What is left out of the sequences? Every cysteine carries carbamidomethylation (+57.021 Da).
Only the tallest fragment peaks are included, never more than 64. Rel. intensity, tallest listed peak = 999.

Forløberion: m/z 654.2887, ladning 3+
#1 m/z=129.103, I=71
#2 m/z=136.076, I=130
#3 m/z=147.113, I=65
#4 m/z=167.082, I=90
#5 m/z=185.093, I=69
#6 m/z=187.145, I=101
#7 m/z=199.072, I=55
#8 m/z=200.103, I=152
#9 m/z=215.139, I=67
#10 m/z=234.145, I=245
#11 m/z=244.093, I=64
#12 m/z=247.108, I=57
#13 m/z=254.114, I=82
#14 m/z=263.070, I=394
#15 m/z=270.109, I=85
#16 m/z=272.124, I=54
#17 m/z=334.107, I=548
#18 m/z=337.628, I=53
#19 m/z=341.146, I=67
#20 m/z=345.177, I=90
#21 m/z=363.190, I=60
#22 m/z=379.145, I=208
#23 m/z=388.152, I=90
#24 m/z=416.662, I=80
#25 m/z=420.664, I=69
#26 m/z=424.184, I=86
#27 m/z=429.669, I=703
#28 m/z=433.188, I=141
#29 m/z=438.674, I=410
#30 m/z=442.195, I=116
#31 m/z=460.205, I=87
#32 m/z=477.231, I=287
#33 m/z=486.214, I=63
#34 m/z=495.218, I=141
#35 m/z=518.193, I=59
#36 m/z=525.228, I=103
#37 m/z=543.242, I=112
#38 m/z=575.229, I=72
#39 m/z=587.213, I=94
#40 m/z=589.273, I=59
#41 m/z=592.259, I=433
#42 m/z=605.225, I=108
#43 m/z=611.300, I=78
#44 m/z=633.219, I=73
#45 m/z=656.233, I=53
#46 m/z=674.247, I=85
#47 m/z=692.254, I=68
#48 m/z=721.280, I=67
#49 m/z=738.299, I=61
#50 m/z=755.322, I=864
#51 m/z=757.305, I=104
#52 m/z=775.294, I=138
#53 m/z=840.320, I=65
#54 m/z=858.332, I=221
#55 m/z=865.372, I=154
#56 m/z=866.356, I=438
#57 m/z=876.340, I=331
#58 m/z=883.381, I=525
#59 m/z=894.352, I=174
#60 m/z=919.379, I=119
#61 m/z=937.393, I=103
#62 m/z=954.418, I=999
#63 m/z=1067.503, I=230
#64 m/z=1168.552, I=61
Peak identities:
mz,ion
129.103,y1-H2O+
136.076,immonium Y
147.113,y1+
167.082,int PS-H2O
185.093,int PS
187.145,int TL-CO
199.072,b2-CH4SO+
200.103,int AQ
215.139,int TL
234.145,y2+
244.093,int NE
254.114,int PSS-H2O
263.070,b2+
270.109,b3-CH4SO+
272.124,int PSS
334.107,b3+
345.177,y3-H2O+
363.190,y3+
433.188,y7-H2O++
442.195,y7++
460.205,y4-NH3+
477.231,y4+
518.193,b5+
575.229,y5-NH3+
587.213,b6-H2O+
592.259,y5+
605.225,b6+
674.247,b7-H2O+
692.254,b7+
738.299,y6-NH3+
755.322,y6+
775.294,b8-H2O+
865.372,y7-H2O+
866.356,y7-NH3+
876.340,b9-H2O+
883.381,y7+
894.352,b9+
937.393,y8-NH3+
954.418,y8+
1067.503,y9+
1168.552,y10+
Candidates, best first:
- M(ox)DAPSSSTTLAQYDNESK (99%)
Theoretical neutral mass: 1959.8368 Da
Mass error: +3.8 ppm
Explained intensity: 72%
Bond coverage: 15 of 17
Taxon: Homo sapiens
Observed mass: 1959.844 Da

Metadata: The material is from Homo sapiens. Digest: trypsin. Fragmentation type: HCD.